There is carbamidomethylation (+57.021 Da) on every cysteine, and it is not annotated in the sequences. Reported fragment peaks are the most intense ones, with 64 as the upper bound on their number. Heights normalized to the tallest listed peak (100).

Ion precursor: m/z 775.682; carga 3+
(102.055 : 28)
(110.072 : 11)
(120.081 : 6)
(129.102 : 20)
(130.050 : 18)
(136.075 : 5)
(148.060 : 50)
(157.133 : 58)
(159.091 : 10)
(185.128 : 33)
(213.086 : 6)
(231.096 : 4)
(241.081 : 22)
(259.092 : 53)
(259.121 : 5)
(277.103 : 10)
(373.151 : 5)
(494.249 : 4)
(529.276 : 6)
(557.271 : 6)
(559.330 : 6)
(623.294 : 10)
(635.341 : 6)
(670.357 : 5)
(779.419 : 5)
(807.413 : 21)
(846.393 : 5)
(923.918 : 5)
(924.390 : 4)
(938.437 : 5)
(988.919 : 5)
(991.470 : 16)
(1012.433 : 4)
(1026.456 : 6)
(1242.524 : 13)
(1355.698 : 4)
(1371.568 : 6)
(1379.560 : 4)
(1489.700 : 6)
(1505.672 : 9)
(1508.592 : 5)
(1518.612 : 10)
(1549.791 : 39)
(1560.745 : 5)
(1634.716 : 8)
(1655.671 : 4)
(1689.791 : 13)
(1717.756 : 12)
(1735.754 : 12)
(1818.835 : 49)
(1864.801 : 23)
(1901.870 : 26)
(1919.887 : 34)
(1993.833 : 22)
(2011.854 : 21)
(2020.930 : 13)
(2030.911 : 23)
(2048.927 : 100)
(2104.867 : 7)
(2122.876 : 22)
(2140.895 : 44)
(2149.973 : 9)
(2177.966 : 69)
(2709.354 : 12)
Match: ALEGWLHPEDRGQAEETEEE (99%)
Mods: none | Monoisotopic mass: 2324.0193 Da | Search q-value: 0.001 | Organism: Mus musculus | Measured neutral mass: 2324.024 Da | Order taken from the database: A1-L2, G4-W5, P8-Q13
Ions assigned: 148.060 -> y1 +E, 277.103 -> y2 +E, 1518.612 -> y13, 1655.671 -> y14 +H, 2011.854 -> y17 +GWL, 2140.895 -> y18 +E, 185.128 -> b2 +AL, 557.271 -> b5 +EGW, 670.357 -> b6 +L, 807.413 -> b7 +H, 1489.700 -> b13, 1560.745 -> b14 +A, 1689.791 -> b15 +E, 1818.835 -> b16 +E, 1919.887 -> b17 +T, 2048.927 -> b18 +E, 2177.966 -> b19 +E, 130.050 -> y1-H2O, 259.092 -> y2-H2O, 1993.833 -> y17-H2O, 2122.876 -> y18-H2O, 1901.870 -> b17-H2O, 2030.911 -> b18-H2O, 157.133 -> a2, 529.276 -> a5, 779.419 -> a7, 2020.930 -> a18, 2149.973 -> a19, 213.086 -> internal ET-H2O, 231.096 -> internal ET, 373.151 -> internal EGW, 494.249 -> internal GWLH, 102.055 -> E immonium, 110.072 -> H immonium, 159.091 -> W immonium

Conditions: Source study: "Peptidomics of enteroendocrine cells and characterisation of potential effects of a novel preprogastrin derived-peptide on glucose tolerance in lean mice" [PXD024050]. Sample origin: Mus musculus. These are peptides measured without any protease digest. Spectra from Q Exactive.